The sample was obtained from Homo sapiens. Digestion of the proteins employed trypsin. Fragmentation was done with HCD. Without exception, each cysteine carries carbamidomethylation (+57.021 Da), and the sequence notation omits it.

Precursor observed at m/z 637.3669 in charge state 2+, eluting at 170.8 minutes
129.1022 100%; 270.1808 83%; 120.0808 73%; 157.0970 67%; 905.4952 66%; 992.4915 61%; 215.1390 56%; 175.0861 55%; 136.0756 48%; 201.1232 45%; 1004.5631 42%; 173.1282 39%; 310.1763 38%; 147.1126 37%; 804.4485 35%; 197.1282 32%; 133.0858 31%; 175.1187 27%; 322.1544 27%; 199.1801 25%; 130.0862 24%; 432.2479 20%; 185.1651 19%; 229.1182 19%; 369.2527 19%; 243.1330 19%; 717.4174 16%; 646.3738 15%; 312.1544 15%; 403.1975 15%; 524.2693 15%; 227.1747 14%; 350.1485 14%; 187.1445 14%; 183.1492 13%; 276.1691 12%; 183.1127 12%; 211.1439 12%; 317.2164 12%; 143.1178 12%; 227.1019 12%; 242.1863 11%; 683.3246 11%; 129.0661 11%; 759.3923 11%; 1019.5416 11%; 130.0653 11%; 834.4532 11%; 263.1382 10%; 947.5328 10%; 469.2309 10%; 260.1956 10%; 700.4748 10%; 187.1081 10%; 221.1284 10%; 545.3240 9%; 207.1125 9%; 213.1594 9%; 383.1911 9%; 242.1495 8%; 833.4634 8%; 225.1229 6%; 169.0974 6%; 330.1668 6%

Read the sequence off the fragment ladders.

The precursor is at m/z 637.3669, its charge is 2+, and its neutral mass is 1272.719 Da.

Reading the y ions from the C-terminus, with water plus a proton (19.018) as the start:
y1 147.1126: +128.0948 = K
y3 317.2164: +170.1038 = perhaps A + V, or G + L/I (order unknown)
y4 432.2479: +115.0315 = D
y5 545.3240: +113.0761 = L/I
y6 646.3738: +101.0498 = T
y7 717.4174: +71.0436 = A
y8 804.4485: +87.0311 = S
y9 905.4952: +101.0467 = T
y10 1004.5631: +99.0679 = V
How far from the last y ion to MH+? 269.16 = a stretch of undetermined residues

b series, read from the N-terminus, starting from a proton (1.007):
b ion 157.0970: +156.0897 = perhaps R, or G + V (order unknown)
b ion 270.1808: +113.0838 = L/I
b ion 369.2527: +99.0719 = V

That gives <156.0897>LVTSATLD<170.1038>K; these steps do not settle the rest. L is written for L/I.

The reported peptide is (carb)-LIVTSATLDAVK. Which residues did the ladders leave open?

(carb)-L accounts for the 156.0897 gap (calc. 156.090).
AV accounts for the 170.1038 gap (calc. 170.106).
The whole peptide comes to 1272.729 Da, against 1272.719 measured.

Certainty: 0.99
Fragment annotation: 129.1022 = a1, 130.0862 = y1-NH3, 147.1126 = y1, 157.0970 = b1, 242.1863 = a2, 270.1808 = b2, 312.1544 = int. TLD-H2O, 317.2164 = y3, 330.1668 = int. TLD, 369.2527 = b3, 432.2479 = y4, 545.3240 = y5, 646.3738 = y6, 717.4174 = y7, 804.4485 = y8, 905.4952 = y9, 1004.5631 = y10